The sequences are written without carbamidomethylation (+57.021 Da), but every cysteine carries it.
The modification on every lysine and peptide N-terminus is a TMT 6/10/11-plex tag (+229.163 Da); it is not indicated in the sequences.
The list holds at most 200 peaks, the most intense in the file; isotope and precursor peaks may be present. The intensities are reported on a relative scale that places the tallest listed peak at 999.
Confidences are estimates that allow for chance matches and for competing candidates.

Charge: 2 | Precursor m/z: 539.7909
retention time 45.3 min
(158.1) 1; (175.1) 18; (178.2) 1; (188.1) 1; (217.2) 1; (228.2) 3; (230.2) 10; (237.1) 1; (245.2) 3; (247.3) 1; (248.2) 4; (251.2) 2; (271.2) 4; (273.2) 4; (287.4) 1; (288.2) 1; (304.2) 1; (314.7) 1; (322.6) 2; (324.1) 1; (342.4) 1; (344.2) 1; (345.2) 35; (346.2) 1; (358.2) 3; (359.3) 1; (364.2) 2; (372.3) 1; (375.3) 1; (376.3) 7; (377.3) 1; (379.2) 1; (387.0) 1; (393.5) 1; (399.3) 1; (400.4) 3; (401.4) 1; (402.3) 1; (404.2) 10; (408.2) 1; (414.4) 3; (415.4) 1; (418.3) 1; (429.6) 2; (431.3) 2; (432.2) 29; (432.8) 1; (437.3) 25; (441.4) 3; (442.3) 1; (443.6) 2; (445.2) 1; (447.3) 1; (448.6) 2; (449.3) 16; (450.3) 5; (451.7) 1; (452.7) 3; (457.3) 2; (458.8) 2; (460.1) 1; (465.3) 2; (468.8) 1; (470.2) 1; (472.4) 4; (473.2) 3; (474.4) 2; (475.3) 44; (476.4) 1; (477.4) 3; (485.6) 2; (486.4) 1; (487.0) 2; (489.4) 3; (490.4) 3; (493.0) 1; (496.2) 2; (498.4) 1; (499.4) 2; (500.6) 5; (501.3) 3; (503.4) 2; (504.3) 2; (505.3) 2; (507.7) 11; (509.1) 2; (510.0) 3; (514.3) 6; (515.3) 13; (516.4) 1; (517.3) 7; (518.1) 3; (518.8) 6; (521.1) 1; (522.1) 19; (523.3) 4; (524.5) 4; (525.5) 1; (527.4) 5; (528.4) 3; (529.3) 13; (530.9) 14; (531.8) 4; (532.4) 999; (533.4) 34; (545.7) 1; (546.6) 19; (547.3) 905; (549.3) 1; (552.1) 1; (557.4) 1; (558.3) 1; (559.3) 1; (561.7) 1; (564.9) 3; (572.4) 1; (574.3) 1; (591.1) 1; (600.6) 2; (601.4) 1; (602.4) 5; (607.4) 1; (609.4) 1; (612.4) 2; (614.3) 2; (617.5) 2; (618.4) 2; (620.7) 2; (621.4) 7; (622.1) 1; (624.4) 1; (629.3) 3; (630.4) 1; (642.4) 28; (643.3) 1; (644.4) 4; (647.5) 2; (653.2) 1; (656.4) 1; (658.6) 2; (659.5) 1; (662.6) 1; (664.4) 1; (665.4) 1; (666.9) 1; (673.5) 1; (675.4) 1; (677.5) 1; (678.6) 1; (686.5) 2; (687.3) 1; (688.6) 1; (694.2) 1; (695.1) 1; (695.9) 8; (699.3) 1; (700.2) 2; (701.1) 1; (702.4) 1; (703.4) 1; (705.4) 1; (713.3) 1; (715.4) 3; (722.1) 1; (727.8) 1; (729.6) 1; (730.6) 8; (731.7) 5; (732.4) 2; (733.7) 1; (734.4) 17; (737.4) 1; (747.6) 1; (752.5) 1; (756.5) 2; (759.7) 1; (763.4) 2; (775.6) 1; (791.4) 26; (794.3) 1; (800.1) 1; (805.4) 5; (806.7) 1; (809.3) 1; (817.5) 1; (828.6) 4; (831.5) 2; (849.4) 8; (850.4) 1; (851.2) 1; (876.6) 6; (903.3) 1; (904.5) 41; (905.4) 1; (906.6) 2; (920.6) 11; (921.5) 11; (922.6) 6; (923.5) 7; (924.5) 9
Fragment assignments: y4+ at 532.4, b1+ +D at 345.2, b2+ +S at 432.2, b3+ +D at 547.3, b5+ +PF at 791.4, b6+ +I at 904.5, y4+ 13C at 533.4, b6+ 13C at 905.4
Suggested sequence: DSDPFIR (99%)
Formula: C45[13C]4H76N11[15N]O15; Calculated mass: 1077.5658 Da; Matched intensity: 76%; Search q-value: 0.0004; Protein match: Condensin-2 complex subunit D3 (NCAPD3, P42695); Residues: 989-995; Neutral mass: 1077.567 Da; Order not fixed by the main ion series: P4-F5

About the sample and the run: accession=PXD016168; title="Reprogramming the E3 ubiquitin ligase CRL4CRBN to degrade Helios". The specimen is from Homo sapiens. Sample conditions: run type: fraction series; strain: Jurkat; material: cells; health: T-cell acute lymphoblastic leukemia cell line; time: 4 hours; tmt channels: vehicle (DMSO) x3, ALV1 1 µM, ALV2 1 µM; fraction: 8. The enzyme used for digestion was trypsin. Instrument: Orbitrap Fusion Lumos, CID. The fragment scans are low resolution (about ±0.5 m/z).